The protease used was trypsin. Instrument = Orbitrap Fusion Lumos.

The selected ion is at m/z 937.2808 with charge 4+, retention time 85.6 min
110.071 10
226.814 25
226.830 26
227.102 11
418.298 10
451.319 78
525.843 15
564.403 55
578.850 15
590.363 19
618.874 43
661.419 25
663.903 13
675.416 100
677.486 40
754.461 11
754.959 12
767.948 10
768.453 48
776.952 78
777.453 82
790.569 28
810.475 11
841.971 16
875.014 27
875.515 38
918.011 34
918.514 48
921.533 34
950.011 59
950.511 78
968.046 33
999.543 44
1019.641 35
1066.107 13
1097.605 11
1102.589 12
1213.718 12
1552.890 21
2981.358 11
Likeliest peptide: (tmtpro)-LK(tmtpro)AEEGIWM(ox)TDVPVPELGHNDLLIK(tmtpro)
Match confidence: near certain, 99%
Not ruled out: nothing close
Error: -0.1 ppm
Backbone bonds with an ion: 18 of 24
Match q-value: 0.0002
Neutral mass: 3745.094 Da
Residues whose order the peaks leave open: K2-E4, T10-D11, P13-V14, P15-E16, N20-D21
Explained peaks: H immonium 110.071; int(PE) 227.102; b1 418.298; y1 451.319; b4^2 525.843; y2 564.403; y7^2 578.850; b5^2 590.363; b6^2 618.874; y9^2 663.903; b7^2 675.416; y3 677.486; y11-H2O^2 767.948; b8^2 768.453; y11^2 776.952; y11^2 13C 777.453; y4 790.569; b9^2 841.971; y13^2 875.014; y13^2 13C 875.515; b11^2 950.011; b11^2 13C 950.511; b12^2 999.543; y6 1019.641; b14^2 1097.605; y8 1213.718; y11 1552.890